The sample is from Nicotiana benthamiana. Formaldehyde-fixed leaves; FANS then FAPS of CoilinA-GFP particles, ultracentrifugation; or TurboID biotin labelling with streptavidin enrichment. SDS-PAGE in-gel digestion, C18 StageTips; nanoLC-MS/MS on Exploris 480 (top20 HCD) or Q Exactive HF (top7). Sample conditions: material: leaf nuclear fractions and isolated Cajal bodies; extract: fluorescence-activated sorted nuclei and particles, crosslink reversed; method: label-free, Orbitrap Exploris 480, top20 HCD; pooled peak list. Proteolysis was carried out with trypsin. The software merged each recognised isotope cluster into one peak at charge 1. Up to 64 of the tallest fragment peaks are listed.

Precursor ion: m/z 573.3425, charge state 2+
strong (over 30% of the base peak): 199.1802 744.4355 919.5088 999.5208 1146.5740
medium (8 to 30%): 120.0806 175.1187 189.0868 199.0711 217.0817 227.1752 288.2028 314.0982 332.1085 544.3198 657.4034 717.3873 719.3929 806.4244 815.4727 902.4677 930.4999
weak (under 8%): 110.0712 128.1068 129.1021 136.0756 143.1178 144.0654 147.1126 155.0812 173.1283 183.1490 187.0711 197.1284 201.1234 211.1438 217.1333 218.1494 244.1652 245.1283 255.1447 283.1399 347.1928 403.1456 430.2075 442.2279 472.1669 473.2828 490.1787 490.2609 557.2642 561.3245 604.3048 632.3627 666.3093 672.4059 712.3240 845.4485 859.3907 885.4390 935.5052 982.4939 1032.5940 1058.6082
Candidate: IIISSATIEAK
How sure: 99%
Other possibilities: -
Chemical formula: C51H92N12O17
Explained intensity: 26%
Bonds covered: 9 of 10
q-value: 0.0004
Order not shown by the fragments: T7-I8
Peak annotations:
y9 919.5088
a2 199.1802
y8 806.4244
b2 227.1752
y7 719.3929
y1-H2O 129.1021
y1 147.1126
y2-NH3 201.1234
y10 1032.5940
y3 347.1928
y2 218.1494
y6 632.3627
y5 561.3245